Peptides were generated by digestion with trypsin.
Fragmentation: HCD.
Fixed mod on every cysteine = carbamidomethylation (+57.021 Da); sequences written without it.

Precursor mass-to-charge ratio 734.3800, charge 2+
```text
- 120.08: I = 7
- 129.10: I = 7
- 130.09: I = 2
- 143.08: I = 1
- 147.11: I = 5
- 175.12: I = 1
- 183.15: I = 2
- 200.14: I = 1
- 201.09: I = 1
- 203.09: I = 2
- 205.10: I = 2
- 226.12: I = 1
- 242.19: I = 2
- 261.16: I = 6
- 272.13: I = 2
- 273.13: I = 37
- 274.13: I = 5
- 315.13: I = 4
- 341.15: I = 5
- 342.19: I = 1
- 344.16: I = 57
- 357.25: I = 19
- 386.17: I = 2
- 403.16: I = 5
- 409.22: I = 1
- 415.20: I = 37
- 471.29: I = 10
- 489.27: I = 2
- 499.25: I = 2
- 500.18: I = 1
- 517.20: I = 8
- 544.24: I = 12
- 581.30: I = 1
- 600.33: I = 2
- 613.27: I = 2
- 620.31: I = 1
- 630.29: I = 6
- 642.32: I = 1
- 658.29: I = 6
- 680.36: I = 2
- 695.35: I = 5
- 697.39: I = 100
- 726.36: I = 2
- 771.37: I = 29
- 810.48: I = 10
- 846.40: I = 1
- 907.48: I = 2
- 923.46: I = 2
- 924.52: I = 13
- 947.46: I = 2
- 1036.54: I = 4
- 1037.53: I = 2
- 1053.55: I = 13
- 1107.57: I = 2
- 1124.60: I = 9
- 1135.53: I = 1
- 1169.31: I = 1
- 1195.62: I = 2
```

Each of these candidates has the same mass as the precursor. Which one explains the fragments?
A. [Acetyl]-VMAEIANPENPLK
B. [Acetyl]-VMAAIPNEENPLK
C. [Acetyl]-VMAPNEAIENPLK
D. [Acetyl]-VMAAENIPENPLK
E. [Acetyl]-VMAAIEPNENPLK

Best fit: D
Count the b and y ions that match: 10 for A, 10 for B, 8 for C, 16 for D and 10 for E.

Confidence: 99%
Fragment ions:
  129.10 y1-H2O
  130.09 y1-NH3
  143.08 internal-AA
  147.11 y1
  201.09 internal-AE
  203.09 internal-MA
  242.19 y2-H2O
  272.13 internal-AAE
  273.13 b2
  315.13 internal-AEN
  341.15 internal-PEN
  344.16 b3
  357.25 y3
  386.17 internal-AAEN
  403.16 internal-MAAE
  415.20 b4
  471.29 y4
  544.24 b5
  600.33 y5
  630.29 a6
  658.29 b6
  680.36 y6-NH3
  697.39 y6
  771.37 b7
  810.48 y7
  907.48 y8-NH3
  924.52 y8
  1053.55 y9
  1107.57 y10-NH3
  1124.60 y10
  1195.62 y11